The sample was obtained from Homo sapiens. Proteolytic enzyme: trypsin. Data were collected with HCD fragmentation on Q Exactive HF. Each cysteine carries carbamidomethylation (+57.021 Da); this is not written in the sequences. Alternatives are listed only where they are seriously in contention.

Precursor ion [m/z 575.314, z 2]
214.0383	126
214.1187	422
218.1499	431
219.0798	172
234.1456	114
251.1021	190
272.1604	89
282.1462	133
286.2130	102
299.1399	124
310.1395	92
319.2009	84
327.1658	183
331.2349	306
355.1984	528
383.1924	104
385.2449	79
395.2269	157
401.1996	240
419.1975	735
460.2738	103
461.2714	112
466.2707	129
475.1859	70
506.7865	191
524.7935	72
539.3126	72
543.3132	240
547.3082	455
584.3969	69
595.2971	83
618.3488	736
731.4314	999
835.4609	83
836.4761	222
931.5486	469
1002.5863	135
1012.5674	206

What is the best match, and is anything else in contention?
* M[Oxidation]AK[Lactyl]LASELAK, 0.90

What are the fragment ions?
218.1499 [y2], 331.2349 [y3], 460.2738 [y4], 547.3082 [y5], 618.3488 [y6], 731.4314 [y7], 931.5486 [y8], 1002.5863 [y9], 219.0798 [b2], 419.1975 [b3], 355.1984 [b3-64], 401.1996 [b7-18(2+)], 543.3132 [parent-64(2+)], 272.1604 [int. AK[Lactyl]], 385.2449 [int. AK[Lactyl]L]